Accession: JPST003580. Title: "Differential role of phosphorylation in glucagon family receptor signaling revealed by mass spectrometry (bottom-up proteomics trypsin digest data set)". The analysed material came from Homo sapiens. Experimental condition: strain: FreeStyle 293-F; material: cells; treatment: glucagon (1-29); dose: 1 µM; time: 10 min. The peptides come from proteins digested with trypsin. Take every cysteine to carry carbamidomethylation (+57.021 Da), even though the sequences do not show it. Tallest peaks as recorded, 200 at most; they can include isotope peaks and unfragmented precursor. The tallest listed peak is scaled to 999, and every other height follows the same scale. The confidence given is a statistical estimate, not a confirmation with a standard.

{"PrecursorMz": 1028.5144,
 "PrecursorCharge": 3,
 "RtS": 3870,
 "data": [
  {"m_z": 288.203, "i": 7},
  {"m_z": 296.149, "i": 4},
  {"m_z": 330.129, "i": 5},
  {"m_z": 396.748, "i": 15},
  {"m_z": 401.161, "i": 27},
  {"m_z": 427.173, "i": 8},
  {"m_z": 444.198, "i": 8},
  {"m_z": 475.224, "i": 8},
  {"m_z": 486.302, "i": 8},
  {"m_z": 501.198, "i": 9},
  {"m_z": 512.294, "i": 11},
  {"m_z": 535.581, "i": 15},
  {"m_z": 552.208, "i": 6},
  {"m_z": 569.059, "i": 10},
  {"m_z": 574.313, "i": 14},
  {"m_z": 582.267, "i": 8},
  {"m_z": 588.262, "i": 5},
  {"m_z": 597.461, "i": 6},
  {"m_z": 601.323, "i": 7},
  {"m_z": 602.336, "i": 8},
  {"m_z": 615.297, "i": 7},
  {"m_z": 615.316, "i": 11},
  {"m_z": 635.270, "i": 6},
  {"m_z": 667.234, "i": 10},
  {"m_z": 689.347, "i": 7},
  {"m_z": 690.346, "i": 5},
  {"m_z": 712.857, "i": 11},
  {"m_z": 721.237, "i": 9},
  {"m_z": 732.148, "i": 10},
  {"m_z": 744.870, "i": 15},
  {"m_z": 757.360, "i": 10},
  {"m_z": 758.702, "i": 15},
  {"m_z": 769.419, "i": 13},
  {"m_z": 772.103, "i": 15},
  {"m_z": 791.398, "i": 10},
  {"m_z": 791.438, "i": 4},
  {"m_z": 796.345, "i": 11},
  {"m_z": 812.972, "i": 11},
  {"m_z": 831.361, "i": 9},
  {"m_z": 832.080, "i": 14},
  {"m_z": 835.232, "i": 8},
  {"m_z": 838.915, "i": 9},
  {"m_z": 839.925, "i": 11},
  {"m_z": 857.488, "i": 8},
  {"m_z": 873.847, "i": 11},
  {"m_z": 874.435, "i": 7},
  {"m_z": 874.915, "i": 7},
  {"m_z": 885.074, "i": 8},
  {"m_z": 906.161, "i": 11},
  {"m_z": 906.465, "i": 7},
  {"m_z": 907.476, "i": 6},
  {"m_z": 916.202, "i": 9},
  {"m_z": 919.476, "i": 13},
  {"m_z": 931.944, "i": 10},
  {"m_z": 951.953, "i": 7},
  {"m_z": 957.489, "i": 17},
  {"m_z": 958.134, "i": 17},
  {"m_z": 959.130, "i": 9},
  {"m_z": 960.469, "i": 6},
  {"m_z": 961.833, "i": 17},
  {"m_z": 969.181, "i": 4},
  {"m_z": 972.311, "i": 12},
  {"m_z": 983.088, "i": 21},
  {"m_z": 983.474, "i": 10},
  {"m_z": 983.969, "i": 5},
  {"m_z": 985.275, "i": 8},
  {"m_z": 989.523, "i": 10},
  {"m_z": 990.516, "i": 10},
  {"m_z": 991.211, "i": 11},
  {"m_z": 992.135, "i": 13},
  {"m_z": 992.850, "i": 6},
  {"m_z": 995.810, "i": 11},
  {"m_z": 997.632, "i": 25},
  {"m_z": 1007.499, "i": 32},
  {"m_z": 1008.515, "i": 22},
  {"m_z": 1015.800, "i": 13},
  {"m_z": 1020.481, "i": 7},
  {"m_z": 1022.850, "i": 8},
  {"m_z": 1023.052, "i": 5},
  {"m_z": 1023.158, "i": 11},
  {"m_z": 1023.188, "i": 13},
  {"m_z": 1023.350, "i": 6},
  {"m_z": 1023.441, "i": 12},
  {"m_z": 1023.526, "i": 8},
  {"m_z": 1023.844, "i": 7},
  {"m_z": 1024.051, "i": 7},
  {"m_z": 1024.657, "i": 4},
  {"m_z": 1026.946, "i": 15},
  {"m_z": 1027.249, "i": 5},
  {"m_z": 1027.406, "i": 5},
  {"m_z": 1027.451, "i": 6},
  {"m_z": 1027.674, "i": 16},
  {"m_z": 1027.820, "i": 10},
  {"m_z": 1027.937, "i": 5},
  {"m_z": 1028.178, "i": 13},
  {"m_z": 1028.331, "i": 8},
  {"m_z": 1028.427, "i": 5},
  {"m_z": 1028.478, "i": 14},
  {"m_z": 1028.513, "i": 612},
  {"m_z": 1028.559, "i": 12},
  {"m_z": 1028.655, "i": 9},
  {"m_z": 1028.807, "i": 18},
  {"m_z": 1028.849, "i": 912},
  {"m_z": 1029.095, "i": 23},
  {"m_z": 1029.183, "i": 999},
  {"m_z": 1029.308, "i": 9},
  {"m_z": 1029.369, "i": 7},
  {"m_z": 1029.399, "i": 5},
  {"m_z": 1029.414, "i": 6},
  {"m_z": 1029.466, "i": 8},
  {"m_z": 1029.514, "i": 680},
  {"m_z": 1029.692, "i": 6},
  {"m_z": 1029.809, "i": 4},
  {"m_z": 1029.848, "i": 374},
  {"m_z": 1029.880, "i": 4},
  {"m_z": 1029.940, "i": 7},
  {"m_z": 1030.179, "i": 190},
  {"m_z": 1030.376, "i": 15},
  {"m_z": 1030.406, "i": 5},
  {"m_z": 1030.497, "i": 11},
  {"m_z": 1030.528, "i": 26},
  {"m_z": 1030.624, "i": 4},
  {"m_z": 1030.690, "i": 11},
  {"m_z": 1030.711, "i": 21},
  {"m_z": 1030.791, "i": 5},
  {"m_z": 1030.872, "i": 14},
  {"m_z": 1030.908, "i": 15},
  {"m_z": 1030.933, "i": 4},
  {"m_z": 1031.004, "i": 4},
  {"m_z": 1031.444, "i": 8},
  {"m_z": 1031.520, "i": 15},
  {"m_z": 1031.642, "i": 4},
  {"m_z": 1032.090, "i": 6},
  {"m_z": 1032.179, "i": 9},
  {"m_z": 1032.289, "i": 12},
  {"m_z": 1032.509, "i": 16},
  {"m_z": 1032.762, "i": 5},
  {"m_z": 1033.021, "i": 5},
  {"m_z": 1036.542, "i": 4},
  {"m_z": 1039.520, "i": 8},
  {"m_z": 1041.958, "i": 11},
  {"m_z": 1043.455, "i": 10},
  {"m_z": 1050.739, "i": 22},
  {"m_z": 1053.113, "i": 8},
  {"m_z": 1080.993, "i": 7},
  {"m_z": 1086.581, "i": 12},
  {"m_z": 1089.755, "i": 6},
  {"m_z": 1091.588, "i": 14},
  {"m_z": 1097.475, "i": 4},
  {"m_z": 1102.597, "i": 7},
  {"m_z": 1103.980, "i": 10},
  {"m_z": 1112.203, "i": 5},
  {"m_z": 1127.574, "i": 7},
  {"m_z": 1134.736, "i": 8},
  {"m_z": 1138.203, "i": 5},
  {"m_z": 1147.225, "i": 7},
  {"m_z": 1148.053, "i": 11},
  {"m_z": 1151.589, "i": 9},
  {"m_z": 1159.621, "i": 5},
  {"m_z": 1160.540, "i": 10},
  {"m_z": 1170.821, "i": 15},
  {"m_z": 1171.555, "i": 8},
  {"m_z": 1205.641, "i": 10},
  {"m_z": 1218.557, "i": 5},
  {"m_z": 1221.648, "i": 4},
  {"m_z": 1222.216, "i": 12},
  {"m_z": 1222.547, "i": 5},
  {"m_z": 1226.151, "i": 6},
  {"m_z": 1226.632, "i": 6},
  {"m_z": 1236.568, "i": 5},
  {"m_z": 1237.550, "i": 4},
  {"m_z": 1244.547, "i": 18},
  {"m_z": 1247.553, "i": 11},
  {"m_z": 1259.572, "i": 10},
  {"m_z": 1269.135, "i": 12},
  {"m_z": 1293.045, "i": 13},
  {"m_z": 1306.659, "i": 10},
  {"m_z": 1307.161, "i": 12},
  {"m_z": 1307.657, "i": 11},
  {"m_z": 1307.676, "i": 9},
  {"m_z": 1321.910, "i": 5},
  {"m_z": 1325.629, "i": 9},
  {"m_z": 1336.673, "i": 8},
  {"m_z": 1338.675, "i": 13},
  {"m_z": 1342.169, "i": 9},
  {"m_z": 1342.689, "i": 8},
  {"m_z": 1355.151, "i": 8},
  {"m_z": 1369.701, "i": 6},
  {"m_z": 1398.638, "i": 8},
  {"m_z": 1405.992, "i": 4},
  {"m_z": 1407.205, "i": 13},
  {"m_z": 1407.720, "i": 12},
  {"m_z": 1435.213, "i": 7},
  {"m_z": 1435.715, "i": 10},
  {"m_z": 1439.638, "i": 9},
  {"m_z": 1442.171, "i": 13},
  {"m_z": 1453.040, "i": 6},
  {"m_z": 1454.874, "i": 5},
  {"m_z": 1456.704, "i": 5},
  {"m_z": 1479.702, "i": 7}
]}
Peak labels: 288.203 = y2; 330.129 = b3; 401.161 = b4; 635.270 = b6; 791.438 = y6; 838.915 = b15²⁺; 874.435 = b16²⁺; 906.465 = y7; 931.944 = b17²⁺; 989.523 = y8-H2O; 1007.499 = y8; 1022.850 = parent-NH3³⁺; 1023.188 = parent-NH3³⁺ iso1; 1023.526 = parent-NH3³⁺ iso2; 1028.513 = parent³⁺; 1030.497 = b19-NH3²⁺; 1102.597 = y19²⁺; 1159.621 = y20²⁺; 1218.557 = b11-H2O; 1221.648 = y10; 1236.568 = b11; 1259.572 = b23-NH3²⁺; 1306.659 = y22²⁺; 1307.161 = y22²⁺ iso1; 1307.657 = y22²⁺ iso2; 1336.673 = y11; 1342.169 = y23²⁺; 1398.638 = b25²⁺; 1435.213 = y25²⁺; 1435.715 = y25²⁺ iso1
Possible sequences:
#1 DVDAAYMNKVELQAKADTLTDEINFLR (90%)
Modified residues: none
Theoretical neutral mass: 3082.5281 Da
Explained intensity: 16%
Bond coverage: 15 of 26
Neutral mass: 3082.521 Da